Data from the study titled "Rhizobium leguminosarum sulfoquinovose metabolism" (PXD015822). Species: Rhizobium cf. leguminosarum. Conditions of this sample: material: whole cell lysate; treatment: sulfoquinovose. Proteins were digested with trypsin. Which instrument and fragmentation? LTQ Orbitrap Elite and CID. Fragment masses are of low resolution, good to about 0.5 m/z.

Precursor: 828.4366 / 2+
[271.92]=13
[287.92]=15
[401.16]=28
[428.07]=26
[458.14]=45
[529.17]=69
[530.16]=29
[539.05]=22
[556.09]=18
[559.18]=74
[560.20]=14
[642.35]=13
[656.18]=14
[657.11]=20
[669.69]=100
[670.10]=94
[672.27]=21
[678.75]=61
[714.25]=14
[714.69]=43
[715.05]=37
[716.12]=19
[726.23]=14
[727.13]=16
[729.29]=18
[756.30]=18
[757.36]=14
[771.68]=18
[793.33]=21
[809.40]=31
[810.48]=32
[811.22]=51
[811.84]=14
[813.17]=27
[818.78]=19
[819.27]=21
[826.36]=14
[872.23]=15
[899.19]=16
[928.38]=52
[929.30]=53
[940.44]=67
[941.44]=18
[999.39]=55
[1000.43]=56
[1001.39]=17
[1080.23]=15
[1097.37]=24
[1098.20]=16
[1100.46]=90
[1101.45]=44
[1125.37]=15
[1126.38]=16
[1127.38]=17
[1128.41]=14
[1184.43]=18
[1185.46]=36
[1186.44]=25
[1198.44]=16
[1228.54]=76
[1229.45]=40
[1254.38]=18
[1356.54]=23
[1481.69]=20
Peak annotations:
1100.46	y10
1228.54	y11
559.18	y5
940.44	y9
678.75	y12++
458.14	y4
1101.45	y10 13C
1229.45	y11 13C
809.40	y8-NH3
401.16	y3
813.17	b6-NH3
428.07	b3
1097.37	b9
1356.54	y12
539.05	b4-NH3
819.27	parent-H2O++
672.27	y6
1481.69	b13
941.44	y9 13C
729.29	y7
556.09	b4
1098.20	b9 13C
1198.44	b10
560.20	y5 13C
826.36	y8
271.92	a2
Proposed peptides: {"WLQQC(cam)NPGLTGLIR": "almost certain"}
Modifications: carbamidomethylation on C5
Molecular formula: C73H118N22O20S
Explained intensity: 44%
Observed mass: 1654.859 Da